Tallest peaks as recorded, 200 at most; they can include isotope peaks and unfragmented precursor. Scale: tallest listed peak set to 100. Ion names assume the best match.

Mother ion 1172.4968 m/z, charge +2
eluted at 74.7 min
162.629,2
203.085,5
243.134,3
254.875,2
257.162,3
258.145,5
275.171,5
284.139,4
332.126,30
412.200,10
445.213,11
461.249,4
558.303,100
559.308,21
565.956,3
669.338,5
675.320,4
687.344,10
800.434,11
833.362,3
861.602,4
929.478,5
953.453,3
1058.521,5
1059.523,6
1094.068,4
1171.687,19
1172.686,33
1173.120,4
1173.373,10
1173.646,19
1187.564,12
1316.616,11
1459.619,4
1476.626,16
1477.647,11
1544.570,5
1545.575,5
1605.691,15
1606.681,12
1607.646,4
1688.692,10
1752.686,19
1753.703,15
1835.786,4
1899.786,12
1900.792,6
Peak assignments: y2 +QK (275.171), y3 +W (461.249), y4 +P (558.303), y5 +E (687.344), y6 +L (800.434), y7 +E (929.478), y8 +E (1058.521), y9 +E (1187.564), y10 +E (1316.616), y11 +C(+57.02) (1476.626), y12 +E (1605.691), y13 +M(+15.99) (1752.686), y14 +F (1899.786), b2 +MA (203.085), b3 +E (332.126), b4 +L (445.213), b12 (1544.570), y2-H2O (257.162), y2-NH3 (258.145), y5-H2O (669.338), y11-NH3 (1459.619), y14-CH4SO (1835.786), b6-CH4SO (675.320), int(EL) (243.134), int(PW) (284.139), int(PWQ) (412.200), y4 iso1 (559.308), y8 iso1 (1059.523), b12 iso1 (1545.575), y13 iso1 (1753.703), y14 iso1 (1900.792)
Suggested sequence: MAELFM(+15.99)EC(+57.02)EEEELEPWQK
Assignment confidence: 99%
Mods: oxidation on M6 and carbamidomethylation on C8; Error: +1.9 ppm; Intensity explained: 72%

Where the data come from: The sample analysed here came from Homo sapiens. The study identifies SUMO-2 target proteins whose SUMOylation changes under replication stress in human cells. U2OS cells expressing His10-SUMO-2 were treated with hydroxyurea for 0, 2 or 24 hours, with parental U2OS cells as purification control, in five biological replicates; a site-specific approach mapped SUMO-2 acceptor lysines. The sample: strain: U2OS; treatment: untreated; time: 0 h; extract: His10-SUMO-2 conjugate purification (denaturing). Enzyme used for proteolysis: trypsin. Fragmentation | HCD.